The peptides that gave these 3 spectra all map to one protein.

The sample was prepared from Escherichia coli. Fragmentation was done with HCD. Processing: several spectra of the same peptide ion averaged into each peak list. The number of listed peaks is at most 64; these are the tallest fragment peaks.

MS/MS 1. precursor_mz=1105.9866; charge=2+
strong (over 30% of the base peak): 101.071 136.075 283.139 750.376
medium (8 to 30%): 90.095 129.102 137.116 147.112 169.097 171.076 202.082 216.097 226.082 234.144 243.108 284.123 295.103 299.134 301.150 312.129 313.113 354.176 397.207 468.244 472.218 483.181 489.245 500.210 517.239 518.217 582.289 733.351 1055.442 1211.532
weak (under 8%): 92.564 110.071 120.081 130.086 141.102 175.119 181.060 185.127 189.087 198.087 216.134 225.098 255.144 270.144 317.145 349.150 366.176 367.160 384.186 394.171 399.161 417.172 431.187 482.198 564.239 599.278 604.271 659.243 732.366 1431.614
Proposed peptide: TSQNSVYGYGVCSDPANAYSK
Confidence: 0.99
Competing matches: none found
Ions assigned: 147.112 is y1 +K | 234.144 is y2 +S | 397.207 is y3 +Y | 468.244 is y4 +A | 582.289 is y5 +N | 750.376 is y7 +PA | 1055.442 is y10 +CSD | 1211.532 is y12 +GV | 1431.614 is y14 +GY | 189.087 is b2 +TS | 317.145 is b3 +Q | 431.187 is b4 +N | 518.217 is b5 +S | 129.102 is y1-H2O | 130.086 is y1-NH3 | 216.134 is y2-H2O | 732.366 is y7-H2O | 733.351 is y7-NH3 | 171.076 is b2-H2O | 299.134 is b3-H2O | 500.210 is b5-H2O | 599.278 is b6-H2O | 141.102 is internal PA-CO | 169.097 is internal PA | 198.087 is internal SQ-H2O | 202.082 is internal NS | 216.097 is internal SQ | 243.108 is internal QN | 283.139 is internal PAN | 284.123 is internal DPA | 301.150 is internal NSV | 349.150 is internal NAY | 354.176 is internal PANA | 417.172 is internal SQNS | 517.239 is internal PANAY | 604.271 is internal PANAYS | 101.071 is imm. Q | 136.075 is imm. Y

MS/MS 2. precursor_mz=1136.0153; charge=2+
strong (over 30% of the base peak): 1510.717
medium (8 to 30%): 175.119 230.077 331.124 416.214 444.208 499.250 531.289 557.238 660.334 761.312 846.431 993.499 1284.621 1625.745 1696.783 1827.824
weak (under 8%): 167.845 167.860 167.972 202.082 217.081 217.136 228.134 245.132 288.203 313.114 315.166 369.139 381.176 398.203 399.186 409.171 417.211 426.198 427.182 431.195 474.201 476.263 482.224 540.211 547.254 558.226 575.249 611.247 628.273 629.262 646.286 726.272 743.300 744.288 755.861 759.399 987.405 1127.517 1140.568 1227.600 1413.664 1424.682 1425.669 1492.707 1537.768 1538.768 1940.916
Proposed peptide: TN[Deamidated]NLMADPEGSFFSVEGGEIR
Confidence: 0.95
Competing matches: TNN[Deamidated]LMADPEGSFFSVEGGEIR [0.05]
Ions assigned (first sequence): 175.119 is y1 +R | 288.203 is y2 +I | 531.289 is y5 +GGE | 660.334 is y6 +E | 759.399 is y7 +V | 846.431 is y8 +S | 993.499 is y9 +F | 1140.568 is y10 +F | 1227.600 is y11 +S | 1284.621 is y12 +G | 1413.664 is y13 +E | 1510.717 is y14 +P | 755.861 is y14²⁺ | 1625.745 is y15 +D | 1696.783 is y16 +A | 1827.824 is y17 +M | 1940.916 is y18 +L | 217.081 is b2 +TN[Deamidated] | 331.124 is b3 +N | 444.208 is b4 +L | 575.249 is b5 +M | 646.286 is b6 +A | 761.312 is b7 +D | 987.405 is b9 +PE | 1492.707 is y14-H2O | 313.114 is b3-H2O | 426.198 is b4-H2O | 427.182 is b4-NH3 | 557.238 is b5-H2O | 558.226 is b5-NH3 | 628.273 is b6-H2O | 629.262 is b6-NH3 | 743.300 is b7-H2O | 744.288 is b7-NH3 | 416.214 is a4 | 547.254 is a5 | 202.082 is internal N[Deamidated]N-CO | 217.136 is internal LM-CO | 228.134 is internal NL | 230.077 is internal N[Deamidated]N | 245.132 is internal LM | 431.195 is internal LMAD | 474.201 is internal N[Deamidated]NLM | 417.211 is a4 iso1

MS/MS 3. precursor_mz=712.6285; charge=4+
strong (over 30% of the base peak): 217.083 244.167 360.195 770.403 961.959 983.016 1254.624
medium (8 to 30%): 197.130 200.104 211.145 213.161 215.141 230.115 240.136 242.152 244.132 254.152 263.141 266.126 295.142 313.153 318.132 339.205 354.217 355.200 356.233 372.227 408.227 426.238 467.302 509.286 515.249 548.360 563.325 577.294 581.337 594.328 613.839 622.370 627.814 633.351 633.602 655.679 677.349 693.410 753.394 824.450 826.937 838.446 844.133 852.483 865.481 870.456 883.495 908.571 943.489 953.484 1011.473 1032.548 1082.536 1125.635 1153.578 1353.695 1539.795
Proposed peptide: TDTPIQKVPQSISVVTAEEMALHQPK
Confidence: 0.99
Competing matches: none found
Ions assigned: 244.167 is y2 +PK | 372.227 is y3 +Q | 509.286 is y4 +H | 622.370 is y5 +L | 693.410 is y6 +A | 824.450 is y7 +M | 1082.536 is y9 +EE | 1153.578 is y10 +A | 577.294 is y10²⁺ | 1254.624 is y11 +T | 627.814 is y11²⁺ | 1353.695 is y12 +V | 677.349 is y12²⁺ | 1539.795 is y14 +SV | 770.403 is y14²⁺ | 826.937 is y15²⁺ +I | 870.456 is y16²⁺ +S | 983.016 is y18²⁺ +PQ | 655.679 is y18³⁺ | 1032.548 is y19²⁺ +V | 844.133 is y23³⁺ | 633.351 is y23⁴⁺ | 217.083 is b2 +TD | 318.132 is b3 +T | 883.495 is b8 | 354.217 is y3-H2O | 355.200 is y3-NH3 | 865.481 is b8-H2O | 197.130 is internal VP | 211.145 is internal PI | 242.152 is internal IQ | 266.126 is internal HQ | 295.142 is internal PQS-H2O | 313.153 is internal PQS | 339.205 is internal PIQ | 356.233 is internal QKV | 426.238 is internal PQSI | 467.302 is internal PIQK | 633.602 is y23⁴⁺ iso1

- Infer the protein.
  Ferrichrome outer membrane transporter/phage receptor (fhuA, P06971).

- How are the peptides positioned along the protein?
  TDTPIQKVPQSISVVTAEEMALHQPK (72-97), TSQNSVYGYGVCSDPANAYSK (340-360), TNNLMADPEGSFFSVEGGEIR (579-599).

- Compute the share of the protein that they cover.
  Sequence coverage is 9% (68 of 747 residues).